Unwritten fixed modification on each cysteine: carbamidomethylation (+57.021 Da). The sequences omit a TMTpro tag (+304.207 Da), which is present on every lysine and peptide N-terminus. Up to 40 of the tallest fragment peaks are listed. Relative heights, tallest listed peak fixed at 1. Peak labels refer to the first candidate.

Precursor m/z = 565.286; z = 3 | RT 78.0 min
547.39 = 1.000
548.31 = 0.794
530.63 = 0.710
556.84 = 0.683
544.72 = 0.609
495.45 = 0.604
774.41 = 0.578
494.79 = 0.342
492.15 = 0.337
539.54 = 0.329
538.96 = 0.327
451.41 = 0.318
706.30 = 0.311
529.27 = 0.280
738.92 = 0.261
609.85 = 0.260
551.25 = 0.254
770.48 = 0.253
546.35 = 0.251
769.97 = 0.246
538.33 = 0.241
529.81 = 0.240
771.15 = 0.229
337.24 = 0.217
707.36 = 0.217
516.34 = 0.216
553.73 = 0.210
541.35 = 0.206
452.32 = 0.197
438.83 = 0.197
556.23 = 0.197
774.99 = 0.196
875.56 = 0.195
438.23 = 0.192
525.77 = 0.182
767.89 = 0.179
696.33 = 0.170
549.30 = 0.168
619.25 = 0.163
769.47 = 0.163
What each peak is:
  619.25 y6
  706.30 y7
  546.35 b2
  875.56 b5
  494.79 b6 2+
  538.33 b7 2+
  529.27 b2-NH3 or b7-H2O 2+
Sequences that fit:
  QLAEEISAAEEAE (prob. 90%)
Bond coverage: 4 of 12
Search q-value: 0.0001
Protein: Uncharacterized protein (KY5_2341, A0A291Q6M0)
Residues whose order the peaks leave open: Q1-L2, A3-E5, A8-E13

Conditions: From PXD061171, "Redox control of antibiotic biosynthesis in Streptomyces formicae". The origin of the sample is Streptomyces formicae. Conditions of this sample: material: whole-cell biomass; medium: SFM agar; time: 5 days growth. The peptides come from proteins digested with trypsin. Fragmentation: CID; instrument: Orbitrap Eclipse. MS2 resolution: low (0.5 m/z tolerance).